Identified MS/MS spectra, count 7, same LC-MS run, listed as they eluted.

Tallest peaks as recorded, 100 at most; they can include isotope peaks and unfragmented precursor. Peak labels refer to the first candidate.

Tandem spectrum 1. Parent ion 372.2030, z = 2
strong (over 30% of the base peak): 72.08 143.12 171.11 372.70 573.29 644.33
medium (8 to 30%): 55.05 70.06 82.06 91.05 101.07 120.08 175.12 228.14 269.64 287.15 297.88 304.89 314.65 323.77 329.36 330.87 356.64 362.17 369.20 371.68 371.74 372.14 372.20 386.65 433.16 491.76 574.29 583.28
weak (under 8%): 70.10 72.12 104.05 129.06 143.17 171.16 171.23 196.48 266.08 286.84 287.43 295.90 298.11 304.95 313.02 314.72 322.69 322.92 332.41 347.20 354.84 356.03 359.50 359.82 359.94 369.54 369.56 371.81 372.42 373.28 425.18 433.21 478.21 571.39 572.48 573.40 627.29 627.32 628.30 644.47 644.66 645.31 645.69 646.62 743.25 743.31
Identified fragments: 175.12 y1 +R; 369.20 y3 +GH; 573.29 y5 +GF; 287.15 y5(2+); 644.33 y6 +A; 171.11 b2 +VA; 228.14 b3 +G; 627.29 y6-NH3; 143.12 a2; 372.20 precursor(2+); 101.07 int. AG-CO; 129.06 int. AG; 72.08 immonium V; 574.29 y5 isotope; 628.30 y6-NH3 isotope
Best hit: VAGFGHR
Chance of being right: 90%
Could also be: none in contention
Elemental formula: C33H50N12O8
Calculated monoisotopic mass: 742.3875 Da
Error: +5.4 ppm
Cleavages seen: 5 of 6
Precursor neutral mass: 742.391 Da
Stretches of unproven order: G5-H6

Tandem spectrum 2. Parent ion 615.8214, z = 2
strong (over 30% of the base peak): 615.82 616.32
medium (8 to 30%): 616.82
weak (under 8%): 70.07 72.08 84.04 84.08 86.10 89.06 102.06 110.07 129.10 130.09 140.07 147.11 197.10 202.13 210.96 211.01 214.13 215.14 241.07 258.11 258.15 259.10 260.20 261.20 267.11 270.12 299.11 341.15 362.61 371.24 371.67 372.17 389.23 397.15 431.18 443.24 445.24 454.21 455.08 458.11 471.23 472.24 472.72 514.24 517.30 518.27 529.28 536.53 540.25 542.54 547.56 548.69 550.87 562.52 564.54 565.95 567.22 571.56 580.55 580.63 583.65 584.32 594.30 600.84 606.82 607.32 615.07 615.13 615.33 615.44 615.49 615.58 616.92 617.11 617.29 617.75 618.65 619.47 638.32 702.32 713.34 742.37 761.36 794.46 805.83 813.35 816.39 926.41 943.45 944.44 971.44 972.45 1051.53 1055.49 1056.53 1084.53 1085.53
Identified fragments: 147.11 y1 +K; 260.20 y2 +L; 389.23 y3 +E; 518.27 y4 +E; 214.13 b2 +GR; 471.23 b4 +QE; 584.32 b5 +I; 713.34 b6 +E; 971.44 b8 +EE; 1084.53 b9 +L; 129.10 y1-H2O; 130.09 y1-NH3; 371.24 y3-H2O; 197.10 b2-NH3; 1056.53 a9; 606.82 precursor-H2O(2+); 615.82 precursor(2+); 84.08 immonium K-NH3; 86.10 immonium L/I; 261.20 y2 isotope; 616.32 precursor(2+) isotope; 616.82 precursor(2+) 2nd isotope; 1085.53 b9 isotope
Best hit: GRQEIEEELK
Chance of being right: 99%
Could also be: none in contention
Elemental formula: C51H87N15O20
Calculated monoisotopic mass: 1229.6252 Da
Error: +2.5 ppm
Cleavages seen: 7 of 9
Precursor neutral mass: 1229.628 Da
Stretches of unproven order: G1-R2, Q3-E4

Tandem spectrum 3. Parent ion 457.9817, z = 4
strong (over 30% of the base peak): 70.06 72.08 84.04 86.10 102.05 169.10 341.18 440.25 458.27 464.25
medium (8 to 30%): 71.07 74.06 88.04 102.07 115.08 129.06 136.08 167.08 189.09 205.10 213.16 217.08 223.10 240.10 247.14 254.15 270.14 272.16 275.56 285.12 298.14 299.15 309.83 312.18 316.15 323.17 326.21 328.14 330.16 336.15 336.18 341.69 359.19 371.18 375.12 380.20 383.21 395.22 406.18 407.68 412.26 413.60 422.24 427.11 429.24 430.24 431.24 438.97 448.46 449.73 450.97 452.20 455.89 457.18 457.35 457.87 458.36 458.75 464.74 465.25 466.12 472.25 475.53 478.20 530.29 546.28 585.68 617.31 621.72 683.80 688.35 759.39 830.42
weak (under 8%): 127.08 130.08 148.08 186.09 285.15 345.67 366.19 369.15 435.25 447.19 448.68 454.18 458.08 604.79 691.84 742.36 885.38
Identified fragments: 546.28 y4; 617.31 y5 +A; 688.35 y6 +A; 759.39 y7 +A; 380.20 y7(2+); 830.42 y8 +A; 464.25 y9(2+) +P; 309.83 y9(3+); 316.15 b3 +VSE; 429.24 b4 +I; 366.19 y3-NH3; 742.36 y7-NH3; 691.84 y13-H2O(2+); 169.10 b2-H2O; 298.14 b3-H2O; 885.38 b8-NH3; 330.16 int. SEI; 70.06 immonium P; 72.08 immonium V; 74.06 immonium T; 84.04 immonium E-H2O; 86.10 immonium L/I; 88.04 immonium D; 102.05 immonium E; 136.08 immonium Y; 464.74 y9(2+) isotope; 465.25 y9(2+) 2nd isotope
Best hit: VSEIEQTDPAAAAYHAR
Chance of being right: 90%
Could also be: none in contention
Elemental formula: C78H121N23O28
Calculated monoisotopic mass: 1827.8751 Da
Error: +12.3 ppm
Cleavages seen: 8 of 16
Precursor neutral mass: 1827.898 Da
Stretches of unproven order: V1-E3, E5-D8, Y14-R17

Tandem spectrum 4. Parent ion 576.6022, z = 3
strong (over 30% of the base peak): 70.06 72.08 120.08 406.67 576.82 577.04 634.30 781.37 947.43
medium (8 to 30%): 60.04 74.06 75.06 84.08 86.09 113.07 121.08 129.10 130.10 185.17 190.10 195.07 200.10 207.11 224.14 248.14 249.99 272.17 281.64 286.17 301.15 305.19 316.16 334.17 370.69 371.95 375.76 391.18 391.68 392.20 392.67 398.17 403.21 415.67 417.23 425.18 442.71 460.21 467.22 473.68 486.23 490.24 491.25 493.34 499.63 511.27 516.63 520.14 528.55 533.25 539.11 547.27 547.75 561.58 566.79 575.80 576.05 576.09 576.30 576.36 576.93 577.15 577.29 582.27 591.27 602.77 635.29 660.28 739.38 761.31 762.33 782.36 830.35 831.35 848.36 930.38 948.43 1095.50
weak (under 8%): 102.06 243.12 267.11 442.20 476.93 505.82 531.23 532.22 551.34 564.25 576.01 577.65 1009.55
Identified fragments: 272.17 y2 +PR; 403.21 y3 +M; 490.24 y4 +S; 547.27 y5 +G; 634.30 y6 +S; 781.37 y7 +F; 391.18 y7(2+); 660.28 b6; 761.31 b7 +T; 848.36 b8 +S; 947.43 b9 +V; 547.75 b10(2+) +F; 591.27 b11(2+) +S; 830.35 b8-H2O; 415.67 b8-H2O(2+); 930.38 b9-NH3; 582.27 b11-H2O(2+); 70.06 immonium P; 72.08 immonium V; 74.06 immonium T; 84.08 immonium K-NH3; 120.08 immonium F; 391.68 y7(2+) isotope; 831.35 b8-H2O isotope; 948.43 b9 isotope
Best hit: KEDGTETSVFSGSMPR
Chance of being right: 99%
Could also be: none in contention
Elemental formula: C71H114N20O28S
Calculated monoisotopic mass: 1726.7832 Da
Error: +0.9 ppm
Cleavages seen: 9 of 15
Precursor neutral mass: 1726.785 Da
Stretches of unproven order: K1-E6, P15-R16

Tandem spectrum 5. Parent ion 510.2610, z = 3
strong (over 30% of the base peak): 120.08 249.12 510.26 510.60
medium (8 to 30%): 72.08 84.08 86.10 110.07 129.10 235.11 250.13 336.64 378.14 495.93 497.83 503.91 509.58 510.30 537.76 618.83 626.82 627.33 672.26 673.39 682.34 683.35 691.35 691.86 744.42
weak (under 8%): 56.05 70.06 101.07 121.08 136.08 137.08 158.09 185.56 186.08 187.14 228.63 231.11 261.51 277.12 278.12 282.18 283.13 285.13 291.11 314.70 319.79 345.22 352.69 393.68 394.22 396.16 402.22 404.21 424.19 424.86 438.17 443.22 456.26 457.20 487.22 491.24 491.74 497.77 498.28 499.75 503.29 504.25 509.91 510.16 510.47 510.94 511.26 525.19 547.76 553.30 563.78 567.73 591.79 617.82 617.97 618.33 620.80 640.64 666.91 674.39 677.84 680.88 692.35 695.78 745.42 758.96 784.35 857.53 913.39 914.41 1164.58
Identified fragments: 404.21 y4; 503.29 y5 +V; 673.39 y7 +GL; 744.42 y8 +A; 626.82 y12(2+); 691.35 y13(2+) +E; 277.12 b2 +FE; 672.26 b5 +EEH; 336.64 b5(2+); 913.39 b8 +LAG; 620.80 b11(2+) +LVD; 129.10 y1-H2O; 553.30 y11-H2O(2+); 617.82 y12-H2O(2+); 682.34 y13-H2O(2+); 249.12 a2; 510.26 precursor(3+); 525.19 int. EEEH; 72.08 immonium V; 84.08 immonium K-NH3; 86.10 immonium L/I; 110.07 immonium H; 120.08 immonium F; 250.13 a2 isotope; 510.60 precursor(3+) isotope; 510.94 precursor(3+) 2nd isotope; 674.39 y7 isotope; 745.42 y8 isotope
Best hit: FEEEHLAGLVDAAK
Chance of being right: 99%
Could also be: none in contention
Elemental formula: C68H105N17O23
Calculated monoisotopic mass: 1527.7569 Da
Error: +2.8 ppm
Cleavages seen: 9 of 13
Precursor neutral mass: 1527.761 Da
Stretches of unproven order: E3-H5, A12-K14

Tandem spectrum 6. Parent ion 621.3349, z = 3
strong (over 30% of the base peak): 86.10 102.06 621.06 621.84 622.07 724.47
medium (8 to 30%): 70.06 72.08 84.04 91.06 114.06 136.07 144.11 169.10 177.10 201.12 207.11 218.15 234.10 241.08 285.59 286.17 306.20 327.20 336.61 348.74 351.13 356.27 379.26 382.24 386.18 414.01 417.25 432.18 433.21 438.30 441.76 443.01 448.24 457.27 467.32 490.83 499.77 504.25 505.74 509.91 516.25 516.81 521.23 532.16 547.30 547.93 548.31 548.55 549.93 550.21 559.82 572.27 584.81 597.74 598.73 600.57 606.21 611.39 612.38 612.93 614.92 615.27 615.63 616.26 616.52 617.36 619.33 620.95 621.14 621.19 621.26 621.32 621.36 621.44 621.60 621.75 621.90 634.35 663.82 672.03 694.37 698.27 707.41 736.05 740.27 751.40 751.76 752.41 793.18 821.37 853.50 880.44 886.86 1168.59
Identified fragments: 218.15 y2 +AK; 448.24 y4 +ET; 547.30 y5 +V; 694.37 y6 +F; 751.40 y7 +G; 880.44 y8 +E; 611.39 b5; 306.20 b5(2+); 724.47 b6 +L; 853.50 b7 +E; 584.81 b10(2+) +EEG; 201.12 y2-NH3; 433.21 int. EGFV; 72.08 immonium V; 86.10 immonium L/I; 102.06 immonium E; 612.38 b5 isotope
Best hit: KLLQQLEEEGFVETAK
Chance of being right: 99%
Could also be: none in contention
Elemental formula: C83H136N20O28
Calculated monoisotopic mass: 1860.9833 Da
Error: -0.2 ppm
Cleavages seen: 9 of 15
Precursor neutral mass: 1860.983 Da
Stretches of unproven order: K1-Q5, E13-T14, A15-K16

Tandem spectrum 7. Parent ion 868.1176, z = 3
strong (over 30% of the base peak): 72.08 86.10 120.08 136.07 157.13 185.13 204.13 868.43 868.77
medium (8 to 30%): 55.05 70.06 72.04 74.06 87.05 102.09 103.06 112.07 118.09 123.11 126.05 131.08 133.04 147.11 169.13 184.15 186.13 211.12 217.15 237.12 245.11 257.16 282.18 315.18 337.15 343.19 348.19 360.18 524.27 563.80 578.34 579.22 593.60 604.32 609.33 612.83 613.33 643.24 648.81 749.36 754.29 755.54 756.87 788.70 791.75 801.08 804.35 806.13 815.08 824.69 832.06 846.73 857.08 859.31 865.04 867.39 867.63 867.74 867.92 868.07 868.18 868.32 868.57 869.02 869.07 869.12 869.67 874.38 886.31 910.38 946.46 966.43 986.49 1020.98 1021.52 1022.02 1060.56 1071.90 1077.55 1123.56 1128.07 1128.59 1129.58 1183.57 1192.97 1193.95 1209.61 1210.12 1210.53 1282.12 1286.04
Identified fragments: 74.06 y1(2+) +K; 204.13 y2 +G; 609.33 y5 +EYL; 1183.57 y11; 1077.55 y20(2+); 1128.07 y21(2+) +T; 1209.61 y22(2+) +Y; 185.13 b2 +AI; 348.19 b3 +Y; 563.80 b10(2+); 157.13 a2; 70.06 immonium P; 72.08 immonium V; 86.10 immonium L/I; 136.07 immonium Y; 186.13 b2 isotope; 1210.12 y22(2+) isotope
Best hit: AIYTLQLEHGPPVSTSDIAEYLGK
Chance of being right: 90%
Could also be: none in contention
Elemental formula: C118H184N28O38
Calculated monoisotopic mass: 2601.3326 Da
Error: -0.6 ppm
Cleavages seen: 8 of 23
Precursor neutral mass: 2601.331 Da
Stretches of unproven order: A1-I2, L5-G10, P11-V13, S14-A19, E20-L22

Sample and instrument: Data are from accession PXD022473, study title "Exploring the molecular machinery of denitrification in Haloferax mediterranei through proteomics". This sample is of Haloferax mediterranei ATCC 33500 origin. Conditions of this sample: strain: R-4 (ATCC 33500); material: membrane fraction (detergent micelles); genotype: wild type; treatment: anaerobic with 50 mM nitrate (denitrifying); time: 6 days anaerobic incubation; medium: 20% salt water with 0.5% yeast extract; extract: Triton X-100 solubilised membrane proteins; method: reversed-phase peptide LC, positive ESI QTOF, Auto MS/MS. Proteins were digested with trypsin. Spectra were acquired by CID fragmentation.